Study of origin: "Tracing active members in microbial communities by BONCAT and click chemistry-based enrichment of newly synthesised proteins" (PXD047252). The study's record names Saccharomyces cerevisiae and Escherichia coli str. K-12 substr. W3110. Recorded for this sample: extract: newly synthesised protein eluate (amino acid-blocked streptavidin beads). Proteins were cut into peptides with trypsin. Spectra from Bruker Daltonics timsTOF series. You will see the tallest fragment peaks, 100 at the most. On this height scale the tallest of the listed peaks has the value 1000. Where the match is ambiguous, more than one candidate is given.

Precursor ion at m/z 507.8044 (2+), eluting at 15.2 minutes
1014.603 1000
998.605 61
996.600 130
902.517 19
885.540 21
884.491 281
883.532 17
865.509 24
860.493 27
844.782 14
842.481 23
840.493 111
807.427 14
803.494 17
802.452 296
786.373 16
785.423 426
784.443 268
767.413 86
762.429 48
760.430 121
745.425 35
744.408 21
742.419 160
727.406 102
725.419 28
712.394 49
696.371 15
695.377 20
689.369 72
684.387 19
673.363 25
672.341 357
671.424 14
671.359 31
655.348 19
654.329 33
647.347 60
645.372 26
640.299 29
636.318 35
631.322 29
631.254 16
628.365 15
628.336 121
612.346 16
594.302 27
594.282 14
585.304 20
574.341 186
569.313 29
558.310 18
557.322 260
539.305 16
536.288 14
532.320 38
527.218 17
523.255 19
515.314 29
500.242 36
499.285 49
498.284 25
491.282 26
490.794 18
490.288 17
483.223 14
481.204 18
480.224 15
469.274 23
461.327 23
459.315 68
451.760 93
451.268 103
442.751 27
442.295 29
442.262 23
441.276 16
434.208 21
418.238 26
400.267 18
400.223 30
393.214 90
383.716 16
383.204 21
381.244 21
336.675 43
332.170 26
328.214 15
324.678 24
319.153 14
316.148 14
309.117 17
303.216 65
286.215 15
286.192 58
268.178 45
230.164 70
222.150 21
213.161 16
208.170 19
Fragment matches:
303.216,y2+ +KR
459.315,y3+ +R
574.341,y4+ +D
689.369,y5+ +D
802.452,y6+ +L
451.268,y7++ +V
213.161,b2+ +LV
441.276,b4+ +LD
712.394,b6+ +DR
840.493,b7+ +K
286.192,y2-NH3+
442.295,y3-NH3+
557.322,y4-NH3+
671.359,y5-H2O+
672.341,y5-NH3+
336.675,y5-NH3++
784.443,y6-H2O+
785.423,y6-NH3+
393.214,y6-NH3++
884.491,y7-NH3+
442.262,y7-H2O++
442.751,y7-NH3++
695.377,b6-NH3+
499.285,parent-NH3++
1014.603,parent+
Call: LVLDDRKR
ID confidence: 99%
PTMs: none
Share of listed intensity explained: 62%
Bonds covered: 7 of 7
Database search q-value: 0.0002
From protein: Uncharacterized protein YncE (yncE, Q8X9X2)
Observed mass: 1013.594 Da